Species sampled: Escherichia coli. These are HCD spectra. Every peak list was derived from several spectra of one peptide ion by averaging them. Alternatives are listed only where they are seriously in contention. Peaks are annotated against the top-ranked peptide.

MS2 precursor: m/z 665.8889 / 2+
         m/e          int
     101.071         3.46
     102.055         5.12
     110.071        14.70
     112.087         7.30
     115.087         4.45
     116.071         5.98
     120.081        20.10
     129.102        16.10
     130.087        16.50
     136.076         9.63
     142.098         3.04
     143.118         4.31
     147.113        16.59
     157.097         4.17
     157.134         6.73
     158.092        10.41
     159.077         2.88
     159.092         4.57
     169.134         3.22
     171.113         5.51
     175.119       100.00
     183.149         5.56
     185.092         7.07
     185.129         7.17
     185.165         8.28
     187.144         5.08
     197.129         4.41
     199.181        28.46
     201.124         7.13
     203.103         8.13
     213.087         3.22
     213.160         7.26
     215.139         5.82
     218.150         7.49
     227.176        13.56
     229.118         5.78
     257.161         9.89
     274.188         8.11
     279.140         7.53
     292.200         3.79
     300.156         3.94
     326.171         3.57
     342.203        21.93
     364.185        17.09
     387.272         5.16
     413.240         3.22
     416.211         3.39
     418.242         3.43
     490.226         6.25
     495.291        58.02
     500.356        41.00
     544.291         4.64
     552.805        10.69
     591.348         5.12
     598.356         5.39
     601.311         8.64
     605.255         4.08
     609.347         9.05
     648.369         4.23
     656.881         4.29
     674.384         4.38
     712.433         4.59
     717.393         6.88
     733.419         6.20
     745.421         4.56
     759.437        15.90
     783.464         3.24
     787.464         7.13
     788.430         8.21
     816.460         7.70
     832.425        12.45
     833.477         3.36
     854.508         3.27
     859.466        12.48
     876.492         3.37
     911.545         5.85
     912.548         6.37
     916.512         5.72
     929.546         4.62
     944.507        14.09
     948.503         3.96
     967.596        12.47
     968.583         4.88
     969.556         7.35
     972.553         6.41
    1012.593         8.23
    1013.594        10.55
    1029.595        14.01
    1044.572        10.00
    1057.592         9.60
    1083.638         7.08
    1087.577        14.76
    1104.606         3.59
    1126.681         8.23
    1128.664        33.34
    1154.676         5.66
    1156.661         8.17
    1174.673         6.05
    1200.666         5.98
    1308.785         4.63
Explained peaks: Imm-R-NH3 (112.087); y1-NH3 (158.092); y1 (175.119); a2 (199.181); b2 (227.176); y2-NH3 (257.161); y2 (274.188); internal-PDI (326.171); internal-DII (342.203); b3 (364.185); y3 (387.272); y4 (500.356); y10-NH3++ (544.291); y10++ (552.805); y5-NH3 (598.356); y11++ (609.347); p-H2O++ (656.881); y6 (712.433); y8 (854.508); a9 (916.512); b9 (944.507); y9 (967.596); a10 (1029.595); b10 (1057.592); y10-NH3 (1087.577); y10 (1104.606); a11 (1128.664); b11 (1156.661); y11-NH3 (1200.666)
Best candidate: LLDLAAPDIIVR + a sodium ion in place of a proton (+21.982 Da) (site open) 99%
Species: Escherichia coli